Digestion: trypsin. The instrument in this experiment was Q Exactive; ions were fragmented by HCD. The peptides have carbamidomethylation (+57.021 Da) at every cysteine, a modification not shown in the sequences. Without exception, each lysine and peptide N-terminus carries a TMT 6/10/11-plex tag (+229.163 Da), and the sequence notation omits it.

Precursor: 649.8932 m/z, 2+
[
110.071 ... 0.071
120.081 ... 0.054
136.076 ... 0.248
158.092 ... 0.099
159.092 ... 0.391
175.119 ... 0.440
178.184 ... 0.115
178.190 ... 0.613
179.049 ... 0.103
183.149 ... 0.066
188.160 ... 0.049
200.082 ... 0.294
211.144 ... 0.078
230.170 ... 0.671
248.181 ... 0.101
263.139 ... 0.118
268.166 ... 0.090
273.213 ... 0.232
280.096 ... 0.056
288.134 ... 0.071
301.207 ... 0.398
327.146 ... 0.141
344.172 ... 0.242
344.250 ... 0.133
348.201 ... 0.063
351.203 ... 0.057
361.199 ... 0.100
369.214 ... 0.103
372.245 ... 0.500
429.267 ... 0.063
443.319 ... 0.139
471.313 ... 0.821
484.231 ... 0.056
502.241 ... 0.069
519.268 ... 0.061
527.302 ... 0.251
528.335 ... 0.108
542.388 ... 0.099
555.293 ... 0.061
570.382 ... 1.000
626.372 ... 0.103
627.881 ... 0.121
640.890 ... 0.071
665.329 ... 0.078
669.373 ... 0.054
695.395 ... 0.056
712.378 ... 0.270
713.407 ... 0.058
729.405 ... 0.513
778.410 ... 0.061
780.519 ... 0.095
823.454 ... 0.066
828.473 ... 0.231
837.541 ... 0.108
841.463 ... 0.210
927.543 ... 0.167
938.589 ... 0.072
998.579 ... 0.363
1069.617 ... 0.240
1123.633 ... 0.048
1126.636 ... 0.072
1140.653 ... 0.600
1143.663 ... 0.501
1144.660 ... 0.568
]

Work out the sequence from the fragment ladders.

The precursor ion at m/z 649.8932 carries charge 2+, so its neutral mass is 1297.772 Da.

y series | from C-terminus | start H2O + H+ (19.018):
y1 175.119: +156.101 = R
y2 361.199: +186.080 = W
y4 519.268: +158.069 = a gap that may be A + S, or G + T (this step gives no order)
y6 729.405: +210.137 = a gap that may be L/I + P (this step gives no order)
y7 828.473: +99.068 = V
y8 927.543: +99.070 = V
y9 998.579: +71.036 = A
From the final y ion to the full peptide (MH+): 300.20 = A with the terminal +229.16

b series, reading in from the N-terminus, initial value a proton (1.007):
b1 301.207: +300.200 = A with the terminal +229.16
b2 372.245: +71.038 = A
b3 471.313: +99.068 = V
b4 570.382: +99.069 = V
b6 780.519: +210.137 = a gap that may be L/I + P (this step gives no order)
b7 837.541: +57.022 = G
b8 938.589: +101.048 = T
Mass difference, last b ion to MH+ minus H2O: 342.18 = a gap that may be R + W (this step gives no order)

Together the steps give AAVV[gap 210.137]GTWR, with each open stretch written as its mass.

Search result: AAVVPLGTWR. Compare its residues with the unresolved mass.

PL accounts for the 210.137 gap (calc. 210.137).
Total: 1297.771 Da calculated, 1297.772 Da from the precursor.

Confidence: almost certain, 99%
Assigned peaks: {"570.382": "b(4)", "471.313": "b(3)", "230.170": "cleaved tag", "729.405": "y(6)", "372.245": "b(2)", "175.119": "y(1)", "301.207": "b(1)", "159.092": "imm(W)", "998.579": "y(9)", "712.378": "y(6)-NH3", "344.172": "y(2)-NH3", "273.213": "a(1)", "828.473": "y(7)", "927.543": "y(8)", "443.319": "a(3)", "344.250": "a(2)", "837.541": "b(7)", "369.214": "int(PLGT)", "361.199": "y(2)", "542.388": "a(4)", "158.092": "y(1)-NH3", "780.519": "b(6)", "268.166": "int(PLG)", "211.144": "int(PL)", "938.589": "b(8)", "640.890": "precursor-H2O++", "288.134": "int(TW)", "502.241": "y(4)-NH3", "183.149": "int(PL-CO)", "555.293": "int(PLGTW)", "519.268": "y(4)"}